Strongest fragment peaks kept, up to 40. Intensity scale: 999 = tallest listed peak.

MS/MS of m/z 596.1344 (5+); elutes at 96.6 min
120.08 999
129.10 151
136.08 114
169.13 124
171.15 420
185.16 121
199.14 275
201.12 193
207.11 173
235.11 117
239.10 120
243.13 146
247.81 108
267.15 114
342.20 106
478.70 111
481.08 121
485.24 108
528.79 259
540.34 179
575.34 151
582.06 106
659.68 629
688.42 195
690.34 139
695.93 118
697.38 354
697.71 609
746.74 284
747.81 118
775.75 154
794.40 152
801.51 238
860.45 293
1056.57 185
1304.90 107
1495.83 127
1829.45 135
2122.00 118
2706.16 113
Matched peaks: immonium F 120.08; y1-H2O 129.10; a2 171.15; b2 199.14; internal LS 201.12; internal SF-CO 207.11; internal SF 235.11; internal LE 243.13; internal VLE 342.20; y10^2 528.79; b5 540.34; y19^3 659.68; y6 690.34; y20^3 697.38; y20^3 iso1 697.71; y8 860.45; y10 1056.57
ID: VVVLELSFLDAVHNLGITPVGIADDNKK, high, 90%
Chemical formula: C135H222N34O41 | Monoisotopic mass: 2975.6332 Da | Cleavages seen: 7 of 27 | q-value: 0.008 | Protein: Fe(3+)-citrate-binding protein YfmC (yfmC, O34348) | Stretches of unproven order: V3-E5, L6-F8, D10-T18, P19-V20, G21-I22, A23-K28

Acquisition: The origin of the sample is Bacillus subtilis subsp. subtilis str. 168. The sample: strain: 168; material: cell debris (insoluble fraction); treatment: in-cell crosslinking with DSSO; fraction: SCX 7. The peptides result from digestion with trypsin. Data acquired on Q Exactive HF.